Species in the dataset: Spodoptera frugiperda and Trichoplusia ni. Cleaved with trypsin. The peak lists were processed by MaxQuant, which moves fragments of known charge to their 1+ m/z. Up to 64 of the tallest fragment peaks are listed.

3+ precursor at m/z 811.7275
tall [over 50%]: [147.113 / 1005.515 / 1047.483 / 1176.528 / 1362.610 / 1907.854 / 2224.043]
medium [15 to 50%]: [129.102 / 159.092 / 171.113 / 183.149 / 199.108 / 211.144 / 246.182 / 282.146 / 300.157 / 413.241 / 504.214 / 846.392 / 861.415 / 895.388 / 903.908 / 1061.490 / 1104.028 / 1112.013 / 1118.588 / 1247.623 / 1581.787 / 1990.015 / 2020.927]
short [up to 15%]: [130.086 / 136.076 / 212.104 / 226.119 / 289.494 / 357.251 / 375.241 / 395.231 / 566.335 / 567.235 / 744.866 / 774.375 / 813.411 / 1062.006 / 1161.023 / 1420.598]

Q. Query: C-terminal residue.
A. K = lysine.

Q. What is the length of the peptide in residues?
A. Residue count: 21.

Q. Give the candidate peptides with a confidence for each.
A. LPTTLTN[Deamidated]SNKWEGEDEEEIVK
Reliability: 95%
Next best: none close

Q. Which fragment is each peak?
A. {"y16": 1907.854, "y11": 1362.610, "y9": 1047.483, "y10": 1176.528, "y1": 147.113, "b2": 211.144, "y2": 246.182, "a2": 183.149, "y1-18": 129.102, "y18(2+)": 1061.490, "internal PTT-18": 282.146, "y17": 2020.927, "imm. W": 159.092, "y15-17(2+)": 895.388, "b4": 413.241, "internal PTT": 300.157, "y19(2+)": 1112.013, "y15(2+)": 903.908, "internal PT": 199.108, "internal PT-28": 171.113, "y7": 861.415, "y14(2+)": 846.392, "b4-18": 395.231, "y1-17": 130.086}

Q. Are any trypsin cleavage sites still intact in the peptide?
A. Missed after K10; count 1.

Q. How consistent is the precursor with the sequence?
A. Expected m/z 811.7271; deviation +0.5 ppm.

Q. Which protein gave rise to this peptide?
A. Eukaryotic translation initiation factor 3 subunit J (LOC113505388, A0A7E5WTG1, Trichoplusia ni), residues 14 to 34.